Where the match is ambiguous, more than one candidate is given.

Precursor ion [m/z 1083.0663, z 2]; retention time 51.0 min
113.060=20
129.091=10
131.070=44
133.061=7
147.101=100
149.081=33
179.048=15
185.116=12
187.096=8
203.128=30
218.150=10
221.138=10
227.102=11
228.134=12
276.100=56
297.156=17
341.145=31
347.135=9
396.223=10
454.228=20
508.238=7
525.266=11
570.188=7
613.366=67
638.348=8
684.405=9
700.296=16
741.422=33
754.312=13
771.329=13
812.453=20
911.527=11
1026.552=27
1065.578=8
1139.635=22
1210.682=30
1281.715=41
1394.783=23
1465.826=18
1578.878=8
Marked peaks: y2 at 218.150, y6 at 613.366, y7 at 684.405, y8 at 741.422, y9 at 812.453, y10 at 911.527, y11 at 1026.552, y12 at 1139.635, y13 at 1210.682, y14 at 1281.715, y15 at 1394.783, y16 at 1465.826, b6 at 700.296, b7 at 771.329, b5-NH3 at 570.188, b7-NH3 at 754.312, int(PE) at 227.102, int(NL) at 228.134, int(PAQ) at 297.156, int(PEN) at 341.145, int(PAQV) at 396.223, int(PENL) at 454.228, int(PENLA) at 525.266, int(PENLAL) at 638.348
Suggested sequence: DMPENLALAALDVAGAPAQVAK [firm]
Mods: none
Elemental formula: C94H157N25O31S
Calculated mass: 2164.1198 Da
Cleavages seen: 12 of 21
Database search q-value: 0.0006
Observed mass: 2164.118 Da
Order not fixed by the main ion series: D1-L6, P17-V20, A21-K22

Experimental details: Enzyme: trypsin. Spectra were recorded on Q Exactive HF using HCD fragmentation.